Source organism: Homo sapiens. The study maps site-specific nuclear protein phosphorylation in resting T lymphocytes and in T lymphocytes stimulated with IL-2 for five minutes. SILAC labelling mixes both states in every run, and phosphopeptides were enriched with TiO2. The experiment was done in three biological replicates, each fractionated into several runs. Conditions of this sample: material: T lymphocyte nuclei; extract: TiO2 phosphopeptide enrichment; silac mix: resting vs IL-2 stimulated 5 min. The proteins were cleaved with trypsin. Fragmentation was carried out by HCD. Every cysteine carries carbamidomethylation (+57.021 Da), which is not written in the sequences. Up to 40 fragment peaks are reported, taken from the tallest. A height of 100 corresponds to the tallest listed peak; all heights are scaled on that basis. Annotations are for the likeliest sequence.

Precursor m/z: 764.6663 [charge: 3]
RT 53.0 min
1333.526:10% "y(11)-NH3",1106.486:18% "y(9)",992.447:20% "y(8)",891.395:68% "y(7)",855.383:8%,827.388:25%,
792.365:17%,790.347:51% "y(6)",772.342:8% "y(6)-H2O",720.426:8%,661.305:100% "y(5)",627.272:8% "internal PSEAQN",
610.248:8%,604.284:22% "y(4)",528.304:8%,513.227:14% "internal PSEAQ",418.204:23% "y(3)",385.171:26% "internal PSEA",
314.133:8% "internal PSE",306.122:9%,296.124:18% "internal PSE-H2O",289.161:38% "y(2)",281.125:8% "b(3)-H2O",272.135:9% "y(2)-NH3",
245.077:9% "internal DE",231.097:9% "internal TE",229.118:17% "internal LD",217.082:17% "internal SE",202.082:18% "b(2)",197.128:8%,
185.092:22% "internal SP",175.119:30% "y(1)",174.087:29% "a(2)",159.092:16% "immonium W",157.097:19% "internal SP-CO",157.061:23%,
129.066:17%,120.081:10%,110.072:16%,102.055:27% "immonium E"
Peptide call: NSPSEAQNLDENTTEGWENR with an M+1 precursor
Conf.: good, 90%
Elemental formula: C92H139N29O40; Backbone bonds with an ion: 10 of 19; Source protein: Histone-lysine N-methyltransferase SETD5 (SETD5, Q9C0A6); Precursor neutral mass: 2290.977 Da (M+1 peak); Stretches of unproven order: N1-S2, P3-E11